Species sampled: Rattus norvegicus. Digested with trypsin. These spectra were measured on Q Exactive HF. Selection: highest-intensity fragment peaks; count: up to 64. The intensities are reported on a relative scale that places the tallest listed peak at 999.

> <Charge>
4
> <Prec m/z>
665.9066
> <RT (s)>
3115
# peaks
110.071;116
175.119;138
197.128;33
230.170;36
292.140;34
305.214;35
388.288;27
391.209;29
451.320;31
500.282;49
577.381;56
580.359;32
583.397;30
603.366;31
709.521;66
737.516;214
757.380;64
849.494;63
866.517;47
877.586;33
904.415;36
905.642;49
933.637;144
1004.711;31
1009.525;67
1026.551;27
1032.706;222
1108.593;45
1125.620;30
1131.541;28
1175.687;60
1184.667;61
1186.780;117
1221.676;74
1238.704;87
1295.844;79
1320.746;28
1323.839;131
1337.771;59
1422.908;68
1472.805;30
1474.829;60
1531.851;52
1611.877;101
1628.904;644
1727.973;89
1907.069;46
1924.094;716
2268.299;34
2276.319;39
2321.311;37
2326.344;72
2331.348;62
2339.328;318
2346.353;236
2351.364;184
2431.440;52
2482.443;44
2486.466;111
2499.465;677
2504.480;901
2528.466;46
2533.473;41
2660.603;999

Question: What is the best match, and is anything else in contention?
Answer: [+304.2071]-K[+304.2071]PVVPGHVLVC[+57.0215]PLRPVER
Assignment confidence: confident, 99%

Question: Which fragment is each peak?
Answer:
- precursor, 2660.603
- y17, 1924.094
- y14, 1628.904
- b4, 1032.706
- b1, 737.516
- b3, 933.637
- y1, 175.119
- b7, 1323.839
- b6, 1186.780
- Imm-H, 110.071
- y14-17, 1611.877
- y15, 1727.973
- y10, 1238.704
- a7, 1295.844
- y10-17, 1221.676
- b8, 1422.908
- y8-17, 1009.525
- a1, 709.521
- y7-17, 849.494
- y12, 1474.829
- y11, 1337.771
- y13, 1531.851
- a3, 905.642
- y4, 500.282
- y7, 866.517
- y17-17, 1907.069
- y9-17, 1108.593
- tag ion, 305.214
- PGH internal, 292.140
- PV internal, 197.128
- a4, 1004.711
- y9, 1125.620
- VPGH internal, 391.209
- y11-17, 1320.746
- y8, 1026.551

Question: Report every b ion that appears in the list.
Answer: b1, b3, b4, b6, b7 and b8.

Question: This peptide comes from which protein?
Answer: Bis(5'-adenosyl)-triphosphatase (Fhit, A0A8I6AAY9), residues 29 to 46.

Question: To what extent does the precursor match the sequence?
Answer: The expected m/z is 665.9065, making the error +0.1 ppm.

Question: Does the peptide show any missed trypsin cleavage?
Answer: There are none.